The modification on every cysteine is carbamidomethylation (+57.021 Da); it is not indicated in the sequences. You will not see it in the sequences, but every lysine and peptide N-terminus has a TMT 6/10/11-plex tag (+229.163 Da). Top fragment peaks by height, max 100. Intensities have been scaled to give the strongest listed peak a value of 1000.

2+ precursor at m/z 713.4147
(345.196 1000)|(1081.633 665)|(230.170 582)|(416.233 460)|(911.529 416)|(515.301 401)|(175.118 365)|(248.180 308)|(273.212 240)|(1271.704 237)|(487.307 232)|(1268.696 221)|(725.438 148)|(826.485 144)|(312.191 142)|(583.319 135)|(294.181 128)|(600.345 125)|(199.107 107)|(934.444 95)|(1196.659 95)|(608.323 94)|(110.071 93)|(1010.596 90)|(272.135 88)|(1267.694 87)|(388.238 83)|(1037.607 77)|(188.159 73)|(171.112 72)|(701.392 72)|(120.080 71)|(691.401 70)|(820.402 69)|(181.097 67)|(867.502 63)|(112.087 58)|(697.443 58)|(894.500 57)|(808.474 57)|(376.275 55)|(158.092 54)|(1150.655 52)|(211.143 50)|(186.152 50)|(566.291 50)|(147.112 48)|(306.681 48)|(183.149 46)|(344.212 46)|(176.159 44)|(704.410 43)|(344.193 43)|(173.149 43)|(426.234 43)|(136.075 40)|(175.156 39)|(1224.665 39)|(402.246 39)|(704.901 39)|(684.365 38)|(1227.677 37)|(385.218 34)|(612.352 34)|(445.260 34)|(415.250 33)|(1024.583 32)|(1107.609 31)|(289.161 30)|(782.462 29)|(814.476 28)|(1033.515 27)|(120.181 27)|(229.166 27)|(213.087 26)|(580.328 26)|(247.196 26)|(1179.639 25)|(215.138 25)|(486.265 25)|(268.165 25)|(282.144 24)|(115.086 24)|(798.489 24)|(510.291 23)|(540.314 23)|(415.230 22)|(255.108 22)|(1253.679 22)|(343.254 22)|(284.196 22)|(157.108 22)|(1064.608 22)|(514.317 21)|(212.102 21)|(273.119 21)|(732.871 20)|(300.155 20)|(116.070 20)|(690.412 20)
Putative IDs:
- N(deam)AVPITPTLNR 99%
Modified residues: deamidation on N1 | Calculated monoisotopic mass: 1424.8190 Da | Intensity explained: 67% | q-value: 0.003 | Organism: Bos taurus | Observed mass: 1424.815 Da
Ions assigned:
175.118 → y1
289.161 → y2
402.246 → y3
600.345 → y5
701.392 → y6
814.476 → y7
911.529 → y8
1010.596 → y9
1081.633 → y10
345.196 → b1
416.233 → b2
515.301 → b3
612.352 → b4
725.438 → b5
826.485 → b6
1024.583 → b8
157.108 → y1-H2O
158.092 → y1-NH3
272.135 → y2-NH3
385.218 → y3-NH3
486.265 → y4-NH3
583.319 → y5-NH3
684.365 → y6-NH3
894.500 → y8-NH3
1064.608 → y10-NH3
808.474 → b6-H2O
388.238 → a2
487.307 → a3
697.443 → a5
798.489 → a6
704.410 → precursor-H2O²⁺
704.901 → precursor-NH3²⁺
171.112 → internal AV
181.097 → internal TP-H2O
183.149 → internal PI-CO
199.107 → internal TP
211.143 → internal PI
215.138 → internal IT
268.165 → internal AVP
282.144 → internal TPT-H2O
294.181 → internal PIT-H2O
300.155 → internal TPT
312.191 → internal PIT
426.234 → internal PTLN
510.291 → internal PITPT
112.087 → immonium R-NH3
230.170 → cleaved tag

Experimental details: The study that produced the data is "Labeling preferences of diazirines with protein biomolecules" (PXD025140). The sample comes from Homo sapiens. Sample conditions: strain: SK-N-SH; material: cells; extract: streptavidin enrichment of probe-labelled proteins, tryptic peptides; fraction: fraction 3. The proteins were cleaved with trypsin. MS/MS on Orbitrap Fusion, fragmentation by HCD.